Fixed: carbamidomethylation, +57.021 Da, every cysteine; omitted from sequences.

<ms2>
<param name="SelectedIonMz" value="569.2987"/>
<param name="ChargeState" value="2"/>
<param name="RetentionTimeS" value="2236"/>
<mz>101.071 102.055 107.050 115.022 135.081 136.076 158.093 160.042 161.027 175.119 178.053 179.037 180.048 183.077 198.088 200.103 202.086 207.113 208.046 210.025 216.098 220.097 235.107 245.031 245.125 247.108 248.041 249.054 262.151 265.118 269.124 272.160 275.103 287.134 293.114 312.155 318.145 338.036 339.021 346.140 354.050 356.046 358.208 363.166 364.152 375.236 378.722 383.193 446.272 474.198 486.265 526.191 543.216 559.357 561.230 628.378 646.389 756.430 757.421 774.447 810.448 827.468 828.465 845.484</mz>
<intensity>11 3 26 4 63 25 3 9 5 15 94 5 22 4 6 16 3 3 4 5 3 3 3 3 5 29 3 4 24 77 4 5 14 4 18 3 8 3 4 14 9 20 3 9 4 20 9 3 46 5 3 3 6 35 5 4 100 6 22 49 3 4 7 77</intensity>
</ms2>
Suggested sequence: EYAQSLAISR (99%)
Monoisotopic mass: 1136.5826 Da
Mass error: +0.2 ppm
Cleavages seen: 8 of 9
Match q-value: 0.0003
Annotation:
| m/z | ion |
|---|---|
| 175.119 | y1 |
| 262.151 | y2 |
| 375.236 | y3 |
| 446.272 | y4 |
| 559.357 | y5 |
| 646.389 | y6 |
| 774.447 | y7 |
| 845.484 | y8 |
| 293.114 | b2 |
| 364.152 | b3 |
| 158.093 | y1-NH3 |
| 245.125 | y2-NH3 |
| 358.208 | y3-NH3 |
| 628.378 | y6-H2O |
| 756.430 | y7-H2O |
| 757.421 | y7-NH3 |
| 378.722 | y7-H2O^2 |
| 827.468 | y8-H2O |
| 828.465 | y8-NH3 |
| 275.103 | b2-H2O |
| 346.140 | b3-H2O |
| 474.198 | b4-H2O |
| 561.230 | b5-H2O |
| 102.055 | a1 |
| 265.118 | a2 |
| 198.088 | int. QS-H2O |
| 200.103 | int. AQ |
| 207.113 | int. YA-CO |
| 216.098 | int. QS |
| 235.107 | int. YA |
| 269.124 | int. AQS-H2O |
| 272.160 | int. SLA |
| 287.134 | int. AQS |
| 363.166 | int. YAQ |
| 101.071 | imm Q |
| 136.076 | imm Y |

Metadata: Proteins were digested with trypsin. Run on Q Exactive, fragmented with HCD.